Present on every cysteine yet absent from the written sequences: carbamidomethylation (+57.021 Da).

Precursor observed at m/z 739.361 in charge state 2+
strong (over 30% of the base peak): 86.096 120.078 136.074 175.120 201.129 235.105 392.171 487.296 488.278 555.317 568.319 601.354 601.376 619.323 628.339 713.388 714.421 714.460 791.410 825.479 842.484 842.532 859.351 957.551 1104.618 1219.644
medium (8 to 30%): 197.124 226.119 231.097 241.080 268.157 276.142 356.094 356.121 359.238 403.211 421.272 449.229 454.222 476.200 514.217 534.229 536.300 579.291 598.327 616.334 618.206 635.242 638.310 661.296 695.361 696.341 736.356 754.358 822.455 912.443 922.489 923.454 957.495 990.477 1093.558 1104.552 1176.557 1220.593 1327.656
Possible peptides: {"EEDFDQLLEALR": 0.99}
Chemical formula: C64H100N16O24
Explained intensity: 32%
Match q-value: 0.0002
Protein match: Paladin (PALD1, Q9ULE6)
Residues: 635-646
Species: Homo sapiens
Neutral mass: 1476.707 Da
Order not fixed by the main ion series: A10-L11
Peak identities: y1 175.12 | y3 359.24 | y4 488.28 | y5 601.38 | y6 714.46 | y7 842.53 | y8 957.55 | y9 1104.62 | y10 1219.64 | y7-NH3 825.48 | b2-H2O 241.08 | b5-H2O 618.21 | b7-H2O 859.35 | a2 231.10 | Imm-L/I 86.10

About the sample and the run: Species sampled: Homo sapiens. Shotgun proteome profiling of a human induced pluripotent stem cell line using a long monolithic silica C18 column without prefractionation. Replicate injections were measured to build a protein database; no experimental comparison is designed. Experimental condition: material: induced pluripotent stem cells; strain: 32R1-P32. For digestion, trypsin was used. Data acquired on TripleTOF 5600.